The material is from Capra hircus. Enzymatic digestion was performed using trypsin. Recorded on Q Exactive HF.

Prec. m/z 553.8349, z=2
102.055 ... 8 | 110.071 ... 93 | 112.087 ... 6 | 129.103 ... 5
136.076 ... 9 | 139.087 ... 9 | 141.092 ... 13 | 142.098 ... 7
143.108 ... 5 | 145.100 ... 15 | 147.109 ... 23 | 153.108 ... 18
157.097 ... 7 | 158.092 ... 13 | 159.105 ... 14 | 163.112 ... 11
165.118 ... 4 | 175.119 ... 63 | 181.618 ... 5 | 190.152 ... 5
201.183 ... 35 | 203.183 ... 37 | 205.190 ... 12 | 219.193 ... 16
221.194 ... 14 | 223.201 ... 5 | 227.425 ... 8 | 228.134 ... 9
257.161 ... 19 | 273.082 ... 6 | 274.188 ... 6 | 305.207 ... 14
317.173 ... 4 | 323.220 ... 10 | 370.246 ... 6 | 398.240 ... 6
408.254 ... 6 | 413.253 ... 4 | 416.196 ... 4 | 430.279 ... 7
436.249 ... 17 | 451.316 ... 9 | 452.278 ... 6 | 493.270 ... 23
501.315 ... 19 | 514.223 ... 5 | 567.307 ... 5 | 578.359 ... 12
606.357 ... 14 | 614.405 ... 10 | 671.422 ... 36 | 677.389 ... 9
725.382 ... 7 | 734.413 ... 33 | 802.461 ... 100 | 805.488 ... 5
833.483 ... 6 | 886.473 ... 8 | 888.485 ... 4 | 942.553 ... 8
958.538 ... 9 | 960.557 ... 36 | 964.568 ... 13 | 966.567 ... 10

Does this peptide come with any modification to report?
Yes. Modification list: an iTRAQ 8-plex tag on the N-terminus.

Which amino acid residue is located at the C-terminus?
R, that is, arginine.

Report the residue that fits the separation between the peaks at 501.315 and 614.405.
They sit 113.090 apart, and that matches leucine or isoleucine (L/I) (residue mass 113.084).

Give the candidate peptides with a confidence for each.
[iTRAQ8plex]-MGIAGVVR (0.99)

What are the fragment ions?
175.119 -> y1, 671.422 -> y7, 734.413 -> b5, 493.270 -> b2, 501.315 -> y5, 257.161 -> y2-NH3, 436.249 -> b1, 606.357 -> b3, 158.092 -> y1-NH3, 578.359 -> a3, 614.405 -> y6, 677.389 -> b4, 228.134 -> int. AGV, 430.279 -> y4, 274.188 -> y2, 112.087 -> imm(R-NH3), 833.483 -> b6, 408.254 -> a1, 805.488 -> a6, 413.253 -> y4-NH3

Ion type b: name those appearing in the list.
b1, b2, b3, b4, b5 and b6.

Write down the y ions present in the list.
y1, y2, y4, y5, y6 and y7.